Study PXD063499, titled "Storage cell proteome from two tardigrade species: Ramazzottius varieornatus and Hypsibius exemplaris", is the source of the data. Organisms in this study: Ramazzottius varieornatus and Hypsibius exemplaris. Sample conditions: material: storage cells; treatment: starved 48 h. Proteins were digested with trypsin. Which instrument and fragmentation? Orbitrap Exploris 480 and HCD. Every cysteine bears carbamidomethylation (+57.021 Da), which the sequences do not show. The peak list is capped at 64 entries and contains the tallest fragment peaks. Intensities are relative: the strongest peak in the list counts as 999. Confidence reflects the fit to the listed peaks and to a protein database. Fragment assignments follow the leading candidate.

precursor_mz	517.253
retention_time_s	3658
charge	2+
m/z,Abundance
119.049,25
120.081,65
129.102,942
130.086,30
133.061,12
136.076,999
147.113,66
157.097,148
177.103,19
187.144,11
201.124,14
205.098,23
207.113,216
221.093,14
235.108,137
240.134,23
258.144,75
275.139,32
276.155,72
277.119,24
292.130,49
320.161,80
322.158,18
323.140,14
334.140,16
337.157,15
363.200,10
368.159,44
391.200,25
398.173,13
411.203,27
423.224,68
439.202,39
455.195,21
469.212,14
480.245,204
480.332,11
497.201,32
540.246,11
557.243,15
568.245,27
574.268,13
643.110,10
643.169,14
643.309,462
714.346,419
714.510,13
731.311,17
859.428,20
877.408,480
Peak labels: y1+ +K (147.113); y2+ +E (276.155); y3+ +F (423.224); y4+ +G (480.245); y5+ +Y (643.309); y5++ (322.158); y6+ +A (714.346); y7+ +Y (877.408); b2+ +GV (157.097); b3+ +Y (320.161); b4+ +A (391.200); y1-NH3+ (130.086); y2-H2O+ (258.144); a2+ (129.102); a4+ (363.200); internal GF-CO (177.103); internal GF (205.098); internal YA-CO (207.113); internal YG (221.093); internal YA (235.108); internal FE (277.119); internal AYG (292.130); internal GFE (334.140); internal YGF (368.159); internal YAY (398.173); internal YAYG (455.195); internal YGFE (497.201); immonium F (120.081); immonium Y (136.076)
Peptide: GVYAYGFEK
Match confidence: 99%
Chemical formula: C50H68N10O14 | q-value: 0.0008 | Measured neutral mass: 1032.491 Da